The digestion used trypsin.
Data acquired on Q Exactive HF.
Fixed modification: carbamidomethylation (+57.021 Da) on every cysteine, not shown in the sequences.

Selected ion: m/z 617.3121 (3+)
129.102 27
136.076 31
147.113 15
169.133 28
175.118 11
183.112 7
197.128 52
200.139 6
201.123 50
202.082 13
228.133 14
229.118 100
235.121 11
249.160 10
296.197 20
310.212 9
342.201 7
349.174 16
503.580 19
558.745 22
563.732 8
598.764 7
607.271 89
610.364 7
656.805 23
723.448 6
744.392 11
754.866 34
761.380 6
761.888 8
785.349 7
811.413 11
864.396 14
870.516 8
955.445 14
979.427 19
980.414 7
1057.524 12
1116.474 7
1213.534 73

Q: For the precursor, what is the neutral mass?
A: First m/z − 1.00728, then × 3: 1848.914 Da.

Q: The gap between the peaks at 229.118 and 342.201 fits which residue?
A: The difference is 113.083, which corresponds to leucine or isoleucine (L/I), residue mass 113.084.

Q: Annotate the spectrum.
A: 175.118 y1; 864.396 y7; 979.427 y8; 1116.474 y9; 558.745 y9 2+; 1213.534 y10; 607.271 y10 2+; 656.805 y11 2+; 754.866 y13 2+; 503.580 y13 3+; 811.413 y14 2+; 229.118 b2; 342.201 b3; 201.123 a2; 169.133 int. PV-CO; 197.128 int. PV; 202.082 int. NS; 235.121 int. PH; 296.197 int. PVV; 310.212 int. LPV

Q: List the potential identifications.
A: VELPVVPHDSCQNSLR
Est. probability: 99%